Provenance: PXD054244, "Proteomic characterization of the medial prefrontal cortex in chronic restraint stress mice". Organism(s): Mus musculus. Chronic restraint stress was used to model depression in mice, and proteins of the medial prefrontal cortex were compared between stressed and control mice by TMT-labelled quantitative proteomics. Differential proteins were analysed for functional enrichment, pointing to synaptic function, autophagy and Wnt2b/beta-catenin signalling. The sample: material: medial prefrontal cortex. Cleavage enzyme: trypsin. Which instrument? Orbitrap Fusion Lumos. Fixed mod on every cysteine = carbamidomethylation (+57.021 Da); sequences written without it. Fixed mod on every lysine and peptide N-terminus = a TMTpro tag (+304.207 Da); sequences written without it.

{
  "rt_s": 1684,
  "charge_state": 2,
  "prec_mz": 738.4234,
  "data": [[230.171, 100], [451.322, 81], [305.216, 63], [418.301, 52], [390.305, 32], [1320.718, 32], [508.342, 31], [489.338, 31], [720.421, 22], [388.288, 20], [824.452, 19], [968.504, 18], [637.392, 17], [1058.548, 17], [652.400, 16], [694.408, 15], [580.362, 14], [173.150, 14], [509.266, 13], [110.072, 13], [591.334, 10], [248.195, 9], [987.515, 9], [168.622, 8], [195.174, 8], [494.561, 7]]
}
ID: IAYSNDGK, secure
Elemental formula: C53[13C]14H108N12[15N]4O20 | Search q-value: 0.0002 | From protein: EGF-like repeat and discoidin I-like domain-containing protein 3 (Edil3, O35474) | Position in protein: 248-255 | Protein's organism: Mus musculus
Ion assignments:
tag ion 305.216
a1 390.305
b1 418.301
y1 451.322
b2 489.338
y2 508.342
b3 652.400
y5 824.452
b6 968.504
y6 987.515
y7 1058.548